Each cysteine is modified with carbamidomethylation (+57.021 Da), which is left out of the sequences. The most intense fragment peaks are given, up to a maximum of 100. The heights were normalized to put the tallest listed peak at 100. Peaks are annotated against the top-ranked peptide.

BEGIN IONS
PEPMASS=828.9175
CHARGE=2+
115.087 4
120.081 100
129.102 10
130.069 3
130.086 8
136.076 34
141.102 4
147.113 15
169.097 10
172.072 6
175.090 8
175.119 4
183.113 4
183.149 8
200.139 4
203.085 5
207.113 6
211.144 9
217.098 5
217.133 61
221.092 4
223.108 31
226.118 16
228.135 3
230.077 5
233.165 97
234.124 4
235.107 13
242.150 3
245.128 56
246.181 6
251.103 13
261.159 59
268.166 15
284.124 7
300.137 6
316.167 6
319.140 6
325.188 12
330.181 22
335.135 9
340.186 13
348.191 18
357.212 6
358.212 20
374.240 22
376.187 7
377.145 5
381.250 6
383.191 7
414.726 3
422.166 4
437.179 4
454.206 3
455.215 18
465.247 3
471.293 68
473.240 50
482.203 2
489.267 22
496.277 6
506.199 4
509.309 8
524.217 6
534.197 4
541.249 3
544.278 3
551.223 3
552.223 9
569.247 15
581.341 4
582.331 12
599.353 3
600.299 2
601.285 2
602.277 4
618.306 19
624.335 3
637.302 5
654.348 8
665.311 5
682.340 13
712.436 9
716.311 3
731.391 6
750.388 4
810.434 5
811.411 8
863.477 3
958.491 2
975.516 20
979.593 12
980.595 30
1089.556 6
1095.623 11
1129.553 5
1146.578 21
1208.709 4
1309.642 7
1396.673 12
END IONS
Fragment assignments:
147.113: y1 +K
374.240: y3 +NL
489.267: y4 +D
618.306: y5 +E
731.391: y6 +L
414.726: y7++ +P
975.516: y8 +F
1089.556: y9 +N
1146.578: y10 +G
1309.642: y11 +Y
1396.673: y12 +S
261.159: b2 +IF
348.191: b3 +S
129.102: y1-H2O
130.086: y1-NH3
357.212: y3-NH3
600.299: y5-H2O
601.285: y5-NH3
810.434: y7-H2O
958.491: y8-NH3
1129.553: y10-NH3
330.181: b3-H2O
233.165: a2
172.072: int. GN
183.149: int. PL-CO
200.139: int. NL-CO
207.113: int. FS-CO
211.144: int. PL
217.098: int. FS-H2O
217.133: int. FP-CO
221.092: int. YG
223.108: int. SY-CO
228.135: int. NL
230.077: int. DN
235.107: int. FS
245.128: int. FP
251.103: int. SY
319.140: int. GNF
335.135: int. YGN
340.186: int. PLE
358.212: int. FPL
422.166: int. SYGN
455.215: int. PLED
482.203: int. YGNF
682.340: int. PLEDNL
120.081: immonium F
136.076: immonium Y
Proposed peptide: IFSYGNFPLEDNLK
Match probability: 0.99
Mods: none; Precursor error: +0.6 ppm; Explained intensity: 65%; Backbone bonds with an ion: 11 of 13; Organism: Spodoptera frugiperda; Neutral mass: 1655.820 Da

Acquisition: Species listed for the study: Spodoptera frugiperda and Trichoplusia ni. Sample conditions: strain: Sf21; material: cells; extract: tryptic peptides, high pH reversed-phase prefractionated; method: MaxQuant Andromeda peak list, HCD FTMS. Proteins were subjected to digestion with trypsin. The software merged each recognised isotope cluster into one peak at charge 1.